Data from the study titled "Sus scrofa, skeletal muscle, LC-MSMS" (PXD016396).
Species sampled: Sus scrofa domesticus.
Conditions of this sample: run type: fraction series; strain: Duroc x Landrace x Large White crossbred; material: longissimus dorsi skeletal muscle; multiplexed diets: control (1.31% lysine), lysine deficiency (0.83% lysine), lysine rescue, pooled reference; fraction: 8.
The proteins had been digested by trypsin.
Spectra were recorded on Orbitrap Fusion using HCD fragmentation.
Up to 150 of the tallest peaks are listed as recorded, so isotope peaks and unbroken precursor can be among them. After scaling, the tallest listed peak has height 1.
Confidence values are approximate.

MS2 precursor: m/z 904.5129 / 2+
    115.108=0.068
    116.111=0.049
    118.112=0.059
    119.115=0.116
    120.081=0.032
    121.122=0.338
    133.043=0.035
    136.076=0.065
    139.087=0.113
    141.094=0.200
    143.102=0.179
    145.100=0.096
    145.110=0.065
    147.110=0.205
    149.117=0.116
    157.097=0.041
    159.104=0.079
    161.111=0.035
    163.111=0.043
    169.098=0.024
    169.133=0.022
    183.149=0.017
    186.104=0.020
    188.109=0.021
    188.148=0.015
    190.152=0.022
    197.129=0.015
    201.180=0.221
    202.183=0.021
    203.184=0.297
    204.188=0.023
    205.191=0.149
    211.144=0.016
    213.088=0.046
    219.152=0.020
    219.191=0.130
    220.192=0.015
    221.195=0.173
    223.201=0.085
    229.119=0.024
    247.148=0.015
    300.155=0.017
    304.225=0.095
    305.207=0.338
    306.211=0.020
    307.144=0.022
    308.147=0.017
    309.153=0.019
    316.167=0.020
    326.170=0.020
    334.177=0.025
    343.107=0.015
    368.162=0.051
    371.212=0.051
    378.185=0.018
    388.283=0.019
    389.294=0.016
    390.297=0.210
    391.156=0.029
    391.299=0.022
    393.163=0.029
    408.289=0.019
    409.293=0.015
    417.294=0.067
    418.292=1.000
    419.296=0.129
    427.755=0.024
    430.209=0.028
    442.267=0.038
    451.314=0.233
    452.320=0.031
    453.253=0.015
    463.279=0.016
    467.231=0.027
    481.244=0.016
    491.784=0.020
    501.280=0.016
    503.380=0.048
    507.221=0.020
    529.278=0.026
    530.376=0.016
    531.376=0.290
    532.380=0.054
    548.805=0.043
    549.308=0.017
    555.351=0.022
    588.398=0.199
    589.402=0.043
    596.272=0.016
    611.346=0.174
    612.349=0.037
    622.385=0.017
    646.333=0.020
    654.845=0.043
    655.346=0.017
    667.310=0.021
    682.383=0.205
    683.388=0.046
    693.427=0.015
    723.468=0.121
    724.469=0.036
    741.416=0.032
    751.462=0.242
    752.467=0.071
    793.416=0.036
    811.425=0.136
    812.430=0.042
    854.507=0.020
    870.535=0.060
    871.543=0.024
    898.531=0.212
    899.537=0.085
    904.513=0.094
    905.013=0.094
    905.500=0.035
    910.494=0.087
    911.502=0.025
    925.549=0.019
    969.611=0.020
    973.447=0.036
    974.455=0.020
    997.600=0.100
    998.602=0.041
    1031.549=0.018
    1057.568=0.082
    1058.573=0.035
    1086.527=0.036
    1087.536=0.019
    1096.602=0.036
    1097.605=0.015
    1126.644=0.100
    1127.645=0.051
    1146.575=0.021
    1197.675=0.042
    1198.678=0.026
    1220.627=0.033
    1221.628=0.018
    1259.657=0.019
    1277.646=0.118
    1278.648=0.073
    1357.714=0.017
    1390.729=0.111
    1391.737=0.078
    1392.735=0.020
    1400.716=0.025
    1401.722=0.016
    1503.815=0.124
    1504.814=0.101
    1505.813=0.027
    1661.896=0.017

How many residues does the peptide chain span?
It has 10 residues.

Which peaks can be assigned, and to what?
418.29 -> b1+, 121.12 -> tag reporter, 531.38 -> b2+, 751.46 -> b4+, 451.31 -> y1+, 898.53 -> b5+, 390.30 -> a1+, 682.38 -> y3+, 588.40 -> b3+, 611.35 -> y2+, 811.43 -> y4+, 419.30 -> b1+ isotope, 723.47 -> a4+, 1277.65 -> y8+, 119.12 -> tag reporter, 1390.73 -> y9+, 1126.64 -> b7+, 997.60 -> b6+, 904.51 -> parent++, 905.01 -> parent++ isotope, 910.49 -> y5+, 899.54 -> b5+ isotope, 1057.57 -> y6+, 1391.74 -> y9+ isotope, 1278.65 -> y8+ isotope, 752.47 -> b4+ isotope, 115.11 -> tag reporter, 136.08 -> immonium Y, 870.54 -> a5+, 118.11 -> tag reporter, 532.38 -> b2+ isotope, 1127.65 -> b7+ isotope, 368.16 -> internal-GYF, 116.11 -> tag reporter, 503.38 -> a2+, 683.39 -> y3+ isotope, 589.40 -> b3+ isotope, 812.43 -> y4+ isotope, 1197.68 -> b8+, 998.60 -> b6+ isotope, 612.35 -> y2+ isotope, 793.42 -> y4-H2O+, 724.47 -> a4+ isotope, 133.04 -> immonium C(cam), 1058.57 -> y6+ isotope, 1220.63 -> y7+, 452.32 -> y1+ isotope, 467.23 -> internal-GYFV, 529.28 -> y6++, 1198.68 -> b8+ isotope, 334.18 -> internal-IGY, 911.50 -> y5+ isotope, 871.54 -> a5+ isotope, 229.12 -> internal-VE, 391.30 -> a1+ isotope, 1392.74 -> y9+ 2nd isotope, 1221.63 -> y7+ isotope, 300.16 -> internal-VEA, 1357.71 -> b9+, 481.24 -> internal-IGYF

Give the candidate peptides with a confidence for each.
(itraq8)-IIGYFVEAC(cam)K(itraq8) (confidence 99%)

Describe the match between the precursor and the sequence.
The m/z calculates to 904.5155, so the error is -2.8 ppm.

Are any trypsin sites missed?
Missed sites: 0.

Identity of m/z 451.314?
The peak at m/z 451.314 is assigned to y1+, which represents the last residue (K), charge 1+.

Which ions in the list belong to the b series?
b1, b2, b3, b4, b5, b6, b7, b8 and b9.